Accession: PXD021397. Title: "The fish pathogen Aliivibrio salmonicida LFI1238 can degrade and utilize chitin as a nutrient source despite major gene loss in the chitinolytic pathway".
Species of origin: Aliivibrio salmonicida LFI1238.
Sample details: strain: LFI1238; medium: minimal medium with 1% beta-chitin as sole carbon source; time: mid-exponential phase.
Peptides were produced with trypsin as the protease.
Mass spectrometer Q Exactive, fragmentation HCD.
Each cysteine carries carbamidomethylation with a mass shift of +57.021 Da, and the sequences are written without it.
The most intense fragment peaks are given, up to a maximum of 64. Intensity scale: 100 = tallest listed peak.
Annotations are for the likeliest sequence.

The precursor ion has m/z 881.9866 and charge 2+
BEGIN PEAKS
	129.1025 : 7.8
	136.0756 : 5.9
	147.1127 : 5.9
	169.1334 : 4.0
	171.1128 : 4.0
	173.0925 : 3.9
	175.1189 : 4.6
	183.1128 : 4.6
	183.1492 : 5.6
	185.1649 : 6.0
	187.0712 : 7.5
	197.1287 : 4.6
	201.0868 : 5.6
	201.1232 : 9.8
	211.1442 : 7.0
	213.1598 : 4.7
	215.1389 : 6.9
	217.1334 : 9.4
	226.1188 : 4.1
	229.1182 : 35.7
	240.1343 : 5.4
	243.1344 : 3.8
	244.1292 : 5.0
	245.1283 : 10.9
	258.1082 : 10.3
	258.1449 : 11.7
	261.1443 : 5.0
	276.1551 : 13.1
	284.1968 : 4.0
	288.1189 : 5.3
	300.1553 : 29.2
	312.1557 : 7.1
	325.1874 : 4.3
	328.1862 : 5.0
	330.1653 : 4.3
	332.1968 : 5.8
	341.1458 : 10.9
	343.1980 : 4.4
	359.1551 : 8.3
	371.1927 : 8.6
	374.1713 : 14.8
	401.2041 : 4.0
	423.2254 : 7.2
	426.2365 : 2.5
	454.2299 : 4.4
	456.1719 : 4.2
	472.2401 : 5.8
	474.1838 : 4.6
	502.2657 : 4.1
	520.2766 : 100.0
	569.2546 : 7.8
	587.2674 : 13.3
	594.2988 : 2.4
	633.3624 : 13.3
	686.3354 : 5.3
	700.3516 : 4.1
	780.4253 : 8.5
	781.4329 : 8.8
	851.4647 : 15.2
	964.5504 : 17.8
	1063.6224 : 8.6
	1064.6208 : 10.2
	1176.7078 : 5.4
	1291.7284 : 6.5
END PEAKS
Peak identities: 147.11 is y1 | 276.16 is y2 | 423.23 is y3 | 520.28 is y4 | 633.36 is y5 | 780.43 is y6 | 851.46 is y7 | 964.55 is y8 | 1063.62 is y9 | 1176.71 is y10 | 1291.73 is y11 | 229.12 is b2 | 300.16 is b3 | 371.19 is b4 | 472.24 is b5 | 587.27 is b6 | 700.35 is b7 | 129.10 is y1-H2O | 258.14 is y2-H2O | 502.27 is y4-H2O | 454.23 is b5-H2O | 569.25 is b6-H2O | 201.12 is a2 | 343.20 is a4 | 173.09 is internal-AT | 183.15 is internal-LP-CO | 185.16 is internal-LV-CO | 187.07 is internal-DA | 211.14 is internal-LP | 213.16 is internal-LV | 217.13 is internal-PF-CO | 226.12 is internal-AAT-H2O | 244.13 is internal-AAT | 245.13 is internal-PF | 258.11 is internal-DAA | 284.20 is internal-VLA | 288.12 is internal-ATD | 312.16 is internal-TDL-H2O | 328.19 is internal-DLV | 330.17 is internal-TDL | 332.20 is internal-LAF | 359.16 is internal-DAAT | 374.17 is internal-PFE | 401.20 is internal-ATDL | 1064.62 is y9+i
Candidate sequences:
1. IDAATDLVLAFLPFEK	near certain
Formula: C84H131N17O24 | Theoretical neutral mass: 1761.9553 Da | Mass error: +1.9 ppm | Intensity explained: 83% | Bond coverage: 14 of 15 | Precursor neutral mass: 1761.959 Da